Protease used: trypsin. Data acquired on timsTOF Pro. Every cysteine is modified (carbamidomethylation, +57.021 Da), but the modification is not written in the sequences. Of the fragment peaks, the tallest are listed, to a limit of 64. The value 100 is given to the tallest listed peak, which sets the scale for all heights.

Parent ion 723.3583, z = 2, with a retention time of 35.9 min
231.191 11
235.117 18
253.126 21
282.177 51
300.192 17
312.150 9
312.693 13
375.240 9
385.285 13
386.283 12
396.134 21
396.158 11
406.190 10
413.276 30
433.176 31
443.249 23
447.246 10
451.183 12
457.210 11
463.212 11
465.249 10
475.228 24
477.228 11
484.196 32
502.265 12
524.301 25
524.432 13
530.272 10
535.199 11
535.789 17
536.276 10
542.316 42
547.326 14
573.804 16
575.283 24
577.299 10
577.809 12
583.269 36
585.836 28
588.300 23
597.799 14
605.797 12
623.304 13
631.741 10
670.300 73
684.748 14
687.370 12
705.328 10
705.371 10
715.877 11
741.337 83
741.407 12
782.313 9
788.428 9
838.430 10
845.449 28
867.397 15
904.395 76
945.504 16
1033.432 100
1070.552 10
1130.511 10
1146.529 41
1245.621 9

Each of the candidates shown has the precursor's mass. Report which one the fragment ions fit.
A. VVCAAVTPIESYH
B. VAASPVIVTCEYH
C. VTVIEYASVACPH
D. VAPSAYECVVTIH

(C)
How many b and y ions does each candidate match? 0 for A, 0 for B, 13 for C and 0 for D.

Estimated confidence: high, 99%
Annotated peaks:
ion	m/z
y2	253.126
y4	484.196
y5	583.269
y6	670.300
y7	741.337
y8	904.395
y9	1033.432
y10	1146.529
y11²⁺	623.304
b3	300.192
b4	413.276
b5	542.316
b6	705.371
y2-H2O	235.117
b3-H2O	282.177
b5-H2O	524.301
b6-H2O	687.370
b8-H2O	845.449
int(TVIE)	443.249
int(EYAS)	451.183